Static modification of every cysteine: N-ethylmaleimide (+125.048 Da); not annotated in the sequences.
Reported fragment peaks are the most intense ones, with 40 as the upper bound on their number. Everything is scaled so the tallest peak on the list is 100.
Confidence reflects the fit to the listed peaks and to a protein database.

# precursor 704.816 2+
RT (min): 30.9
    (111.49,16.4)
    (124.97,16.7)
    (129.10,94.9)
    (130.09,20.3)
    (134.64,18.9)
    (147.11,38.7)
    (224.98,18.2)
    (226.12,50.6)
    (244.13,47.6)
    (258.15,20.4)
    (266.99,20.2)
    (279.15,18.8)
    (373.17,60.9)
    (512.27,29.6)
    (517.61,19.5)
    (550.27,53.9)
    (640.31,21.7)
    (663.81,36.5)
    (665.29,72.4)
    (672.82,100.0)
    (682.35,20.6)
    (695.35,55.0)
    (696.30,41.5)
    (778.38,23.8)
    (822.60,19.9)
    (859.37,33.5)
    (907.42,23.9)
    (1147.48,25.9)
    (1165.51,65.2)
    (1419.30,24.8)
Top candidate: DKEEELDGAM(+15.99)QK
Confidence: confident, 99%
PTMs: oxidation on M10; Molecular formula: C56H93N15O25S; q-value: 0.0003; Protein: Serine/threonine-protein kinase Genghis Khan (gek, Q9W1B0); Location: 550-561; Organism: Drosophila melanogaster; Precursor neutral mass: 1407.617 Da; Order not shown by the fragments: D1-K2, G8-Q11
Interpreted peaks: y1-H2O (129.10), y1-NH3 (130.09), y1 (147.11), b2-H2O (226.12), b2 (244.13), y2-NH3 (258.15), b3 (373.17), y5 (550.27), y6 (665.29), prec-CH4SO(2+) (672.82), prec-NH3(2+) (696.30), y7 (778.38), b7 (859.37), y8 (907.42), y10-H2O (1147.48), y10 (1165.51)

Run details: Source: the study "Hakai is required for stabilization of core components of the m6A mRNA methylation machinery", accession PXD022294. Organism: Drosophila melanogaster. The sample: strain: S2R+; material: cells; genotype: control knockdown (lacZ dsRNA). Enzyme: trypsin. Acquisition details: instrument Q Exactive Plus, fragmentation HCD.